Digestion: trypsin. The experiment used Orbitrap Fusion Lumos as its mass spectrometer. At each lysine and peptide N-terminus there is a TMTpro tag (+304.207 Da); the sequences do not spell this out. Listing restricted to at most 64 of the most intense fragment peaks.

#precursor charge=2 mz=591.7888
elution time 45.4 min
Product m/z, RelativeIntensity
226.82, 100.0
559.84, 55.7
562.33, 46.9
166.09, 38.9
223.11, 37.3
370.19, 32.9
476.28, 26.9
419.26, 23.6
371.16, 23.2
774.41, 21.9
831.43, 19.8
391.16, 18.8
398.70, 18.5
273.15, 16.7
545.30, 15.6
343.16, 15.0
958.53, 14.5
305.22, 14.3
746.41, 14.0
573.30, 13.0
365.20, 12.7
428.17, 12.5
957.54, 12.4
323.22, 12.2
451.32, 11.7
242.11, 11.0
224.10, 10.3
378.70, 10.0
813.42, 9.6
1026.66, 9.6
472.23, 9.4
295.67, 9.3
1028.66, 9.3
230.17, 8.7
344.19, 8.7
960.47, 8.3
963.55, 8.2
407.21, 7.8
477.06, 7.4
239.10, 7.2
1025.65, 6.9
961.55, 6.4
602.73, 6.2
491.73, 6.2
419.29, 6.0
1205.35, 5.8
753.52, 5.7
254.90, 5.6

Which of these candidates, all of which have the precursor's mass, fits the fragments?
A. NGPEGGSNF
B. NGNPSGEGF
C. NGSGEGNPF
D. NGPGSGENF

B (NGNPSGEGF).

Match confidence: almost certain
Interpreted peaks:
- 166.09: y1
- 223.11: y2
- 419.26: b1
- 476.28: b2
- 774.41: b5
- 831.43: b6
- 960.47: b7
- 391.16: y4-H2O
- 573.30: b3-NH3
- 813.42: b6-H2O
- 562.33: a3
- 746.41: a5
- 224.10: PSG-H2O internal
- 242.11: PSG internal
- 371.16: PSGE internal
- 428.17: PSGEG internal
- 305.22: intact tag